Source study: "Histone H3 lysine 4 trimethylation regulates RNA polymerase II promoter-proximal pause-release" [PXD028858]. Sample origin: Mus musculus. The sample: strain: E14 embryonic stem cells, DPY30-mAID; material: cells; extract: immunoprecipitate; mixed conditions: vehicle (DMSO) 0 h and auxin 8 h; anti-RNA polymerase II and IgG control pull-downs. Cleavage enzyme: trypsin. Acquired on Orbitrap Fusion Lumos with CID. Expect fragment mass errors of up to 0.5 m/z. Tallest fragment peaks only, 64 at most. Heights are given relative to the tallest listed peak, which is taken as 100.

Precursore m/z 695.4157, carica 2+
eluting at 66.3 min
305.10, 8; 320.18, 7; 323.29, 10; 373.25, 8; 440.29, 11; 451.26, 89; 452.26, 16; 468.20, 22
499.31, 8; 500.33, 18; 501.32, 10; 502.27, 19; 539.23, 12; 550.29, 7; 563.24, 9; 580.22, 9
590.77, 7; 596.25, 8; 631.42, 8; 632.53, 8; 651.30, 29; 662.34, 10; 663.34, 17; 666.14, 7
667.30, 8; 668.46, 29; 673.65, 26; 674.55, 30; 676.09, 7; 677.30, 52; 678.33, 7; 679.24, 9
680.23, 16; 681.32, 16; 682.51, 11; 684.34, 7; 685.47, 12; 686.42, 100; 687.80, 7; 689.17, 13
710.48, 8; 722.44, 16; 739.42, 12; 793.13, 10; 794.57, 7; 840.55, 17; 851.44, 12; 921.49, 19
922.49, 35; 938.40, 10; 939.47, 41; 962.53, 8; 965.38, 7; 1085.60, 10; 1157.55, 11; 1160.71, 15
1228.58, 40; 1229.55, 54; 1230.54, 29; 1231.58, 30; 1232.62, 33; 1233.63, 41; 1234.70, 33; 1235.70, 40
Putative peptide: [TMTpro]-YAEATVK[TMTpro]
Est. probability: 99%
Theoretical neutral mass: 1388.8161 Da
Identified fragments: 686.42: precursor-H2O 2+, 451.26: y1, 939.47: b6, 922.49: y6, 651.30: y3, 668.46: b3, 468.20: b1, 921.49: b6-H2O, 722.44: y4, 452.26: y1 13C, 739.42: b4, 539.23: b2, 851.44: y5, 440.29: a1, 550.29: y2